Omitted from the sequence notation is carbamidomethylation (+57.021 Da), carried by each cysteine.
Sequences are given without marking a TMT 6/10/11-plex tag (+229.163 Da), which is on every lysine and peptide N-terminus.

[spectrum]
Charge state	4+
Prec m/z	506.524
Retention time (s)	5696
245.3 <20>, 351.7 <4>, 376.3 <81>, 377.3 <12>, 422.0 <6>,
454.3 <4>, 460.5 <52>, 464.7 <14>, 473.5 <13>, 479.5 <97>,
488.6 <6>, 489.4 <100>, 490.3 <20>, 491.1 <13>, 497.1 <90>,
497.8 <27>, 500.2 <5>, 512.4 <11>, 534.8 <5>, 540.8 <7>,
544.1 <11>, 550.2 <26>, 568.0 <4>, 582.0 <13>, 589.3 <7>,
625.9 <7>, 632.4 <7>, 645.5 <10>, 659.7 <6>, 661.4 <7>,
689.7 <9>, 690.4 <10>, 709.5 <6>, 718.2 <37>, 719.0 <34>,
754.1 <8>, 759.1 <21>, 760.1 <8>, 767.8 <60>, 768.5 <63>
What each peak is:
376.3 y1 +K
489.4 y2 +I
245.3 y2++
645.5 y4 +GV
625.9 y9++
661.4 y10++ +A
589.3 b3 +ACQ
582.0 b8++
632.4 b9++ +T
689.7 b10++ +D
460.5 b10+++
767.8 b12++ +GV
512.4 b12+++
550.2 b13+++ +I
759.1 b12-H2O++
718.2 b11++ or y11++
377.3 y1 isotope
490.3 y2 isotope
Rank 1: ACQLAHDHTDGVIK
Posterior probability: 99%
Chemical formula: C81[13C]8H145N23[15N]2O26S | Theoretical neutral mass: 2022.0722 Da | Matched intensity: 53% | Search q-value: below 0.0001 | Taxon: Rattus norvegicus | Observed mass: 2022.067 Da | Stretches of unproven order: A1-Q3, H6-H8, G11-V12

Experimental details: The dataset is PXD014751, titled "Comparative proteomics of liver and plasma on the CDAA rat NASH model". Taxon: Rattus norvegicus. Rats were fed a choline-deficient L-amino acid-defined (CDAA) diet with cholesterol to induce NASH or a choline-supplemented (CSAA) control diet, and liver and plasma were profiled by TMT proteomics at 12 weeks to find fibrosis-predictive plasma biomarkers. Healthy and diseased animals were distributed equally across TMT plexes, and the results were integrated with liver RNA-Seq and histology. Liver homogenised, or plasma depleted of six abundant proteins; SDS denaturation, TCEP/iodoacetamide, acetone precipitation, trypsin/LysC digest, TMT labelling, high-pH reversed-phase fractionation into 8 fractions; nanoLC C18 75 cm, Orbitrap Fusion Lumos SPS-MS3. The sample: strain: Han Wistar (RjHan:WI); time: 12 weeks on diet; diet: CDAA and CSAA animals mixed in one TMT plex. Peptides were produced with trypsin as the protease. Acquired on Orbitrap Fusion Lumos with CID. Low-resolution MS/MS; allow 0.5 m/z on fragment masses.